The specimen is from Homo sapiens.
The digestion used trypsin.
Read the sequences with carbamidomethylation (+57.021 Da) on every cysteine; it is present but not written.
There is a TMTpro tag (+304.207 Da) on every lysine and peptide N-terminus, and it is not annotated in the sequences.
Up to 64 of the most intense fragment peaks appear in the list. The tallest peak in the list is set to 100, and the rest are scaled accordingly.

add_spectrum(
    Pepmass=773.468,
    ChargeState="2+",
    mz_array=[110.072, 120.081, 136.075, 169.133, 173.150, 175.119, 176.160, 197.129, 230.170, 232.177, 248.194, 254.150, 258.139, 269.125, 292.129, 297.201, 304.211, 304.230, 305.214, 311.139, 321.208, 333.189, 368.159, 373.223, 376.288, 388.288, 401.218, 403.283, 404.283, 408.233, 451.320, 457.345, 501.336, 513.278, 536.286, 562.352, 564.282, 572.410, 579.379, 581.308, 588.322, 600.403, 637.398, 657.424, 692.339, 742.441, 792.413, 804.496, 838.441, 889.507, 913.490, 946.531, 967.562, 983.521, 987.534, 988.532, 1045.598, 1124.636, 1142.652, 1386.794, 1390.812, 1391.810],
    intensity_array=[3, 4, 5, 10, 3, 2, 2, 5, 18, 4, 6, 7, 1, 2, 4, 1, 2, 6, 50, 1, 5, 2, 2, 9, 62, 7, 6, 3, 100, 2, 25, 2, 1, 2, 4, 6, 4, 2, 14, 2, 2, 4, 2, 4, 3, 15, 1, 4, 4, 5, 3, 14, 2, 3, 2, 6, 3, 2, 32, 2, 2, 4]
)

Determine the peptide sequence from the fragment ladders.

A neutral mass of 1544.921 Da follows from the precursor at m/z 773.468 with charge 2+.

y-ion series, C-terminus onward, starting at 19.018 (water plus a proton):
y1 451.320: +432.302 = K(+304.21)
y2 579.379: +128.059 = Q
y3 742.441: +163.062 = Y
y4 889.507: +147.066 = F
y5 946.531: +57.024 = G
y6 1045.598: +99.067 = V
y7 1142.652: +97.054 = P
Between the last y ion and the whole peptide (MH+): 403.28 = V with the terminal +304.21

Reading from the N-terminal end, the b series starts at a proton (1.007):
b1 404.283: +403.276 = V with the terminal +304.21
b2 501.336: +97.053 = P
b3 600.403: +99.067 = V
b4 657.424: +57.021 = G
b5 804.496: +147.072 = F
b6 967.562: +163.066 = Y
The gap from the last b ion to the whole peptide (MH+, less water) is 560.36, which corresponds to maybe K(+304.21) + Q; order not shown

Answer: the peptide is VPVGFYQK, with calculated mass 1544.921 Da.

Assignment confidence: near certain, 99%
What each peak is: 120.081 is imm F, 136.075 is imm Y, 169.133 is int PV-28, 197.129 is int PV, 254.150 is int PVG, 292.129 is int YQ, 305.214 is whole tag, 311.139 is int FY, 368.159 is int GFY, 376.288 is a1, 401.218 is int PVGF, 404.283 is b1, 451.320 is y1, 501.336 is b2, 562.352 is y2-17, 564.282 is int PVGFY, 572.410 is a3, 579.379 is y2, 600.403 is b3, 657.424 is b4, 692.339 is int PVGFYQ, 742.441 is y3, 804.496 is b5, 889.507 is y4, 946.531 is y5, 967.562 is b6, 1045.598 is y6, 1142.652 is y7